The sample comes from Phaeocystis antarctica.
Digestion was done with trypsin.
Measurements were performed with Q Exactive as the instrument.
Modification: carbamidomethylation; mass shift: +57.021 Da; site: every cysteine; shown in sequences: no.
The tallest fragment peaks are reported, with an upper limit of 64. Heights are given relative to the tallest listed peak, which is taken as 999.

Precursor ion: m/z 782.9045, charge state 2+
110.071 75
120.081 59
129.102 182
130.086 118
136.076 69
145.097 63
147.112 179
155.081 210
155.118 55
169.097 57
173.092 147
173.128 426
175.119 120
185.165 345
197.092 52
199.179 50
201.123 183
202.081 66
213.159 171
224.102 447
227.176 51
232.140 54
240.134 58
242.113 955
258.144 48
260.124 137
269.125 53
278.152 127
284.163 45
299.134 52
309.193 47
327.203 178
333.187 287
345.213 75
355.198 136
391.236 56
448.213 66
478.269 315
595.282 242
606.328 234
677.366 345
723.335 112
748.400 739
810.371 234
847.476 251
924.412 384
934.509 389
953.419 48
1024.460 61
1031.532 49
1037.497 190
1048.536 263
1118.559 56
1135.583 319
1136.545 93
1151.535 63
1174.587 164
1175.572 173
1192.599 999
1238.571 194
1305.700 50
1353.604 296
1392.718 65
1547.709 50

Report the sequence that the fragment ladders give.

Given a precursor m/z of 782.9045 and a charge of 2+, the neutral mass equals 1563.794 Da.

y ladder, starting at 19.018 for water plus a proton, read from the C-terminus:
y1 147.112: +128.094 = K
y2 278.152: +131.040 = M
y3 391.236: +113.084 = L/I
y4 478.269: +87.033 = S
y5 606.328: +128.059 = Q
y6 677.366: +71.038 = A
y7 748.400: +71.034 = A
y8 847.476: +99.076 = V
y9 934.509: +87.033 = S
y10 1048.536: +114.027 = N
y11 1135.583: +87.047 = S
y12 1192.599: +57.016 = G
y13 1305.700: +113.101 = L/I
y14 1392.718: +87.018 = S
Subtract the last y ion from the whole peptide (MH+): 172.08 = perhaps A + T (order unknown)

Reading from the N-terminal end, the b series starts at a proton (1.007):
b2 173.092: +172.085 = perhaps A + T (order unknown)
b3 260.124: +87.032 = S
b ion 1174.587: +914.463 = an unread stretch
How far from the last b ion to MH+ minus water? 372.20 = an unread stretch

What the steps support is <172.085>SLGSNSVAAQSLMK; they leave the rest open. L = Leu or Ile.

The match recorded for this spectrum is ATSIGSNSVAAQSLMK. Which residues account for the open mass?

172.085 Da is AT, whose residues add up to 172.085.
Total: 1563.793 Da calculated, 1563.794 Da from the precursor.

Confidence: 0.99
Identified fragments: y1-H2O 129.102, y1-NH3 130.086, a2 145.097, y1 147.112, b2-H2O 155.081, b2 173.092, int SI-CO 173.128, int SI 201.123, int SN 202.081, int SIG-H2O 240.134, b3-H2O 242.113, int SIG 258.144, b3 260.124, y2 278.152, b4-H2O 355.198, y3 391.236, y4 478.269, y5 606.328, y6 677.366, y7 748.400, y8 847.476, y9 934.509, y10-NH3 1031.532, y10 1048.536, y11-NH3 1118.559, y11 1135.583, b13 1174.587, y12-NH3 1175.572, y12 1192.599, y13 1305.700, y14 1392.718